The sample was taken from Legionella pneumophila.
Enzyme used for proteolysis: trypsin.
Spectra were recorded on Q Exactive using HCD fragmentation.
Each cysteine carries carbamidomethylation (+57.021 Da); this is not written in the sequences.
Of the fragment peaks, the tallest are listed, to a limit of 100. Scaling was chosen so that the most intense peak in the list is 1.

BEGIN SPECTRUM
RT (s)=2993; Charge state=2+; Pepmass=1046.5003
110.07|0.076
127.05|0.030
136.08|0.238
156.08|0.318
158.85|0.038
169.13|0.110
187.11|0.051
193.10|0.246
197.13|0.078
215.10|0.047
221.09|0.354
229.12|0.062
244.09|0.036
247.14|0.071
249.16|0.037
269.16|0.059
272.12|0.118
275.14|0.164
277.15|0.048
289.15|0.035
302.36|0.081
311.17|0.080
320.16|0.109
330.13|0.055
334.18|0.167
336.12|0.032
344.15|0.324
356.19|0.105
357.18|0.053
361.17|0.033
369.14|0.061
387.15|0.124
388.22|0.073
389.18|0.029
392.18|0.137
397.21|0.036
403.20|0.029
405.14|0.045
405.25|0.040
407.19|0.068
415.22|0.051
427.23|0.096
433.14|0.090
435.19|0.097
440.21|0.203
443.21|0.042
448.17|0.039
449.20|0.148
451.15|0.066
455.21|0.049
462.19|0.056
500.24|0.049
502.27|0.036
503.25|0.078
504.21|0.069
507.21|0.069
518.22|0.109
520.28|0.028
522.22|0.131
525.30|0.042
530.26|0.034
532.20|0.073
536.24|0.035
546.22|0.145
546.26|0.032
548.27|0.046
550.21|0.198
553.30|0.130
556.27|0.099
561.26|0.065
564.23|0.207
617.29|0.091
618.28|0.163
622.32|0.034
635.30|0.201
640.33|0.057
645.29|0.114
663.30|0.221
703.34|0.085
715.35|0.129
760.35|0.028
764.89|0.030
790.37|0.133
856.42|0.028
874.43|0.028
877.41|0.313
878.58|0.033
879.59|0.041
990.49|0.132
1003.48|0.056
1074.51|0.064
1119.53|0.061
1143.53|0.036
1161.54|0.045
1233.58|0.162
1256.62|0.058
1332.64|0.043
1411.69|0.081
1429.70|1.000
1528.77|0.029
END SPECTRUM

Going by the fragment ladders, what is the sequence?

The precursor's neutral mass is 2090.986 Da, given m/z 1046.5003 and charge 2+.

y series, read from the C-terminus, beginning at water plus a proton (19.018):
y1 156.08: +137.06 = H
y2 269.16: +113.08 = L/I
y3 356.19: +87.03 = S
y4 427.23: +71.04 = A
y5 556.27: +129.04 = E
y6 703.34: +147.07 = F
y7 790.37: +87.03 = S
y8 877.41: +87.04 = S
y9 990.49: +113.08 = L/I
y10 1119.53: +129.04 = E
y11 1233.58: +114.05 = N
y12 1332.64: +99.06 = V
y13 1429.70: +97.06 = P
y14 1528.77: +99.07 = V
Intact peptide (MH+) less the final y ion: 563.22 = a gap, not read here

b ladder, read from the N-terminal end, beginning with a proton (1.007):
b2 221.09: +220.08 = a gap (could be G + Y, in either order)
b3 334.18: +113.09 = L/I
b4 449.20: +115.02 = D
b5 564.23: +115.03 = D
b6 663.30: +99.07 = V
b7 760.35: +97.05 = P

Together the steps give [gap 220.08]LDDVPVNELSSFEASLH, with each open stretch written as its mass. L stands for leucine or isoleucine, which have the same mass.

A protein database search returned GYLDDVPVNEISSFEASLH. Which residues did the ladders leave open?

GY weighs 220.085, for the gap of 220.08.
Its calculated mass is 2090.980 Da, and the precursor gives 2090.986.

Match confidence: confident
Peak identities:
mz,ion
110.07,immonium H
136.08,immonium Y
156.08,y1
169.13,int. VP-28
187.11,int. DV-28
193.10,a2
197.13,int. VP
215.10,int. DV
221.09,b2
229.12,int. LD
244.09,int. NE
249.16,int. YL-28
269.16,y2
277.15,int. YL
311.17,int. PVN
330.13,int. DDV
334.18,b3
344.15,int. LDD
356.19,y3
357.18,int. NEI
392.18,int. YLD
427.23,y4
435.19,int. SFEA
440.21,int. PVNE
443.21,int. LDDV
449.20,b4
507.21,int. YLDD
536.24,a5
546.22,b5-18
553.30,int. PVNEI
556.27,y5
564.23,b5
617.29,y11^2+
635.30,a6
640.33,int. PVNEIS
645.29,b6-18
663.30,b6
703.34,y6
715.35,y13^2+
760.35,b7
764.89,y14^2+
790.37,y7
877.41,y8
990.49,y9
1119.53,y10
1233.58,y11
1332.64,y12
1411.69,y13-18
1429.70,y13
1528.77,y14